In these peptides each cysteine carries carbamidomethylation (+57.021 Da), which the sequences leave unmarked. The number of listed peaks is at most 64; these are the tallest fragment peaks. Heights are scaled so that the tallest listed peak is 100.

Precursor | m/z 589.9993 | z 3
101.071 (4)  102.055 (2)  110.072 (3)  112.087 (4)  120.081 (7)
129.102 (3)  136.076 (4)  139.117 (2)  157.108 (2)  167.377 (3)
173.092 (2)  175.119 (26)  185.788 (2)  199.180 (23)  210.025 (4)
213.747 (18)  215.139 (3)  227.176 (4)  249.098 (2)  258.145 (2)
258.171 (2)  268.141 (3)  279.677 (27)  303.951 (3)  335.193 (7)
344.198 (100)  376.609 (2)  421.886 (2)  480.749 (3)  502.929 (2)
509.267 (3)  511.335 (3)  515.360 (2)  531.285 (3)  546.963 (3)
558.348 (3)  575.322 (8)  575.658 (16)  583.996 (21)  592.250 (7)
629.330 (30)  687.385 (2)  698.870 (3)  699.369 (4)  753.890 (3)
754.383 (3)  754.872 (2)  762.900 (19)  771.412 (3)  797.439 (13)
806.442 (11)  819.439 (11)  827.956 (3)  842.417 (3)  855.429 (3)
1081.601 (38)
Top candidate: IIQRPVTTGDEGGLRR
Certainty: 90%
Modified residues: none
Molecular formula: C74H130N26O24
Share of listed intensity explained: 73%
Bond coverage: 7 of 15
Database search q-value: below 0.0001
Labelled peaks: 344.198 (y6++) | 1081.601 (b10) | 629.330 (y12++) | 279.677 (y5++) | 175.119 (y1) | 199.180 (a2) | 583.996 (p-H2O+++) | 762.900 (y14-NH3++) | 797.439 (b15++) | 819.439 (y15-NH3++) | 335.193 (y6-H2O++) | 227.176 (b2) | 112.087 (imm. R-NH3) | 699.369 (y13-NH3++ isotope) | 101.071 (imm. Q) | 698.870 (y13-NH3++) | 771.412 (y14++) | 511.335 (b4) | 480.749 (y9++) | 827.956 (y15++) | 558.348 (y5) | 842.417 (y8-NH3) | 687.385 (y6) | 157.108 (y1-H2O) | 102.055 (imm. E)

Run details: Species of origin: Mus musculus. Sample details: strain: mHippoE-2; material: hippocampal cell line lysate; extract: RNA pulldown, streptavidin-agarose, biotin elution. Digest: trypsin. MS/MS acquired on Q Exactive HF.